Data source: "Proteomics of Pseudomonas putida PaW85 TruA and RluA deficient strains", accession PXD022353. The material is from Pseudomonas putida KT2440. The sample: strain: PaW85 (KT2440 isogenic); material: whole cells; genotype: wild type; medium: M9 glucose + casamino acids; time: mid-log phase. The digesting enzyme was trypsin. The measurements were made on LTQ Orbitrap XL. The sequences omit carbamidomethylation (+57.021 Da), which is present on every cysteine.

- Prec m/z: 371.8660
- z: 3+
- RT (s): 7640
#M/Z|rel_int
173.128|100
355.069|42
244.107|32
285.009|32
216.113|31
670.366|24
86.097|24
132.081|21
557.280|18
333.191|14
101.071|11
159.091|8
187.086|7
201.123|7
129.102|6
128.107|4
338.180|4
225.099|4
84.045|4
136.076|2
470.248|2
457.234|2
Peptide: TVGWISHWK, probability 99%
Modified residues: none
Formula: C54H76N14O12
Calculated mass: 1112.5767 Da
Precursor error: -0.5 ppm
Cleavages seen: 6 of 8
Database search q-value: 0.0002
From protein: Citrate synthase (gltA, Q88FA4)
Organism: Pseudomonas putida
Neutral mass: 1112.576 Da
Residues the ladder does not order: G3-W4, W8-K9
Peaks accounted for: Imm-L/I = 86.097; y1-18 = 129.102; Imm-W = 159.091; a2 = 173.128; b2 = 201.123; internal GW-28 = 216.113; internal SH = 225.099; internal GW = 244.107; y2 = 333.191; y8^3 = 338.180; y7^2 = 457.234; y3 = 470.248; y4 = 557.280; y5 = 670.366